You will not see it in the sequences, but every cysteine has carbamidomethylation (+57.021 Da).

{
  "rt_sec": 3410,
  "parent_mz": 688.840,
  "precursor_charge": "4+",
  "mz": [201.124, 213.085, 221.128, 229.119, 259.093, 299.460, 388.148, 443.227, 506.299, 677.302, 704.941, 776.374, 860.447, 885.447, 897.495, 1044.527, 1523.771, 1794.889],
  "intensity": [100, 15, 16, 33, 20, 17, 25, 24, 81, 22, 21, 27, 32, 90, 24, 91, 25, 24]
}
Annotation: 259.093 -> b2; 388.148 -> b3-H2O; 506.299 -> y4; 860.447 -> y8; 1044.527 -> y10
Sequence: EEFVLSPMVGTFYHAPSPGAEPYVK
Est. probability: 60%
Observed mass: 2751.331 Da

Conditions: Sample conditions: organism: Helicobacter pylori. Peptides were produced with trypsin as the protease.